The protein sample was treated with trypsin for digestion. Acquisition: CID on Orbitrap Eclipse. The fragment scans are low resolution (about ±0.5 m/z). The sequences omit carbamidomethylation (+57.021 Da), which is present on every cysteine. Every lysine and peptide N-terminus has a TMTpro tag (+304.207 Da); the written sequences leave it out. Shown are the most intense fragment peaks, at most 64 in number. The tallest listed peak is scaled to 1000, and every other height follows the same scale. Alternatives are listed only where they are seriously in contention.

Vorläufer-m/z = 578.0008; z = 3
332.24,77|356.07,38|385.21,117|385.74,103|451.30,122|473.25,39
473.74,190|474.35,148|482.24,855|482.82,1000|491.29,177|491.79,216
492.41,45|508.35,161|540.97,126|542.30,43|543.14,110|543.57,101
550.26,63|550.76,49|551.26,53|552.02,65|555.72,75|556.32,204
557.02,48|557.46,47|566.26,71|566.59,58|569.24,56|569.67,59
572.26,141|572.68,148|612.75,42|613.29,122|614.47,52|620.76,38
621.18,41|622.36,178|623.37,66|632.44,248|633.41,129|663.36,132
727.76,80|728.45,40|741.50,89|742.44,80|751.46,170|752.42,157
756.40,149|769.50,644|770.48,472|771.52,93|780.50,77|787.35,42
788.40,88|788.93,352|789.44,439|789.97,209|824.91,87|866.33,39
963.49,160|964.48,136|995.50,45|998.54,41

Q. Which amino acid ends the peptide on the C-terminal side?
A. K = lysine.

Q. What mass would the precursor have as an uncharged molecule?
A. Using (m/z − 1.00728) × 3, the mass is 1730.981 Da.

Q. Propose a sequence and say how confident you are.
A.
1. LTLHPDENGK (confidence 99%)

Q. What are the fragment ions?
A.
y1 451.30
y2 508.35
y3 622.36
y4 751.46
y6 963.49
y6++ 482.24
y7++ 550.76
b3 632.44
b4 769.50
b4++ 385.21
b8++ 613.29
a4 741.50
p-H2O+++ 572.26
y3 13C 623.37
b3 13C 633.41

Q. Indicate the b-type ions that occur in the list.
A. b3, b4 and b8.

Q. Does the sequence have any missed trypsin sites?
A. Zero.

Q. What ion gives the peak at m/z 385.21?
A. m/z 385.21 is labelled b4++, which refers to the first 4 residues (LTLH), charge 2+.